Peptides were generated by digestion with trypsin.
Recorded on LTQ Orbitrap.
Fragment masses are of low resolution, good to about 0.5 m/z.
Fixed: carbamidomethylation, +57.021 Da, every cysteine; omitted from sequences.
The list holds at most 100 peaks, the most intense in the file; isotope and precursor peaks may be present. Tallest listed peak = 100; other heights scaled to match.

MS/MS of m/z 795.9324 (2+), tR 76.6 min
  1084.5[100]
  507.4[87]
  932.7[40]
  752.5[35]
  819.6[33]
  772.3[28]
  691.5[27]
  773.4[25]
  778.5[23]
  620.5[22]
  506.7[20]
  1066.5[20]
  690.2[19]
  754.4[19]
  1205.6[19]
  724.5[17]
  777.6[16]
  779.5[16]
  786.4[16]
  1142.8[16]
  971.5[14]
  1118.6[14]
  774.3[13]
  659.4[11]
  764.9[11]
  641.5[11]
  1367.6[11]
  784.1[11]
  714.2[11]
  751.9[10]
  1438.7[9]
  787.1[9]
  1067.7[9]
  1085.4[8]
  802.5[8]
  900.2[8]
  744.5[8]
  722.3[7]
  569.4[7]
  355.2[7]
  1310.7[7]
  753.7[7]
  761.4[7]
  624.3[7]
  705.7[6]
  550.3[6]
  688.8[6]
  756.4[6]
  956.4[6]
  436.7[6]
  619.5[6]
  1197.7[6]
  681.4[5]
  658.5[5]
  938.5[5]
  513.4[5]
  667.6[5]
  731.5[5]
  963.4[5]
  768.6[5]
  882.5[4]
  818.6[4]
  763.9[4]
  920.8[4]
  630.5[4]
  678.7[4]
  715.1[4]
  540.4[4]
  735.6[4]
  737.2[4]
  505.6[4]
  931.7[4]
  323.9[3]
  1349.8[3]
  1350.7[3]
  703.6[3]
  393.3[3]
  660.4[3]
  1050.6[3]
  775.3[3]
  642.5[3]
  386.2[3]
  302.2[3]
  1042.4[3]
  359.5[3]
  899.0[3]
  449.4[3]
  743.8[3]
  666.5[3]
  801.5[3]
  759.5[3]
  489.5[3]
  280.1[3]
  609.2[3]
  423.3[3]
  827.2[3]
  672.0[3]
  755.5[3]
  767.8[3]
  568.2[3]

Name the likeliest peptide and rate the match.
- AGEQSWIQALPSVAK[+6.0201] 0.99

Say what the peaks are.
b4 at 386.2 | y4-NH3 at 393.3 | y5-H2O at 489.5 | y5 at 507.4 | y6 at 620.5 | b6-H2O at 641.5 | b6-H2O M+1 at 642.5 | b6 at 659.4 | b6 M+1 at 660.4 | y7 at 691.5 | b7-H2O at 754.4 | b7 at 772.3 | y8-H2O at 801.5 | y8-NH3 at 802.5 | y8 at 819.6 | b8-H2O at 882.5 | y9 at 932.7 | b9 at 971.5 | b10-H2O at 1066.5 | b10 at 1084.5 | b10 M+1 at 1085.4 | y10 at 1118.6 | y11 at 1205.6 | b13-H2O at 1349.8 | b13-NH3 at 1350.7 | b13 at 1367.6 | b14 at 1438.7

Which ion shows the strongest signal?
That's b10 at m/z 1084.5, in other words the first 10 residues (AGEQSWIQAL), charge 1+.

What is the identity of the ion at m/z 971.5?
The signal at m/z 971.5 is annotated b9: the first 9 residues (AGEQSWIQA), charge 1+.

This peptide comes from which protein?
D-glutamate cyclase, mitochondrial (Dglucy, Q8BH86), residues 554 to 568.

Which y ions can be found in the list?
y5, y6, y7, y8, y9, y10 and y11.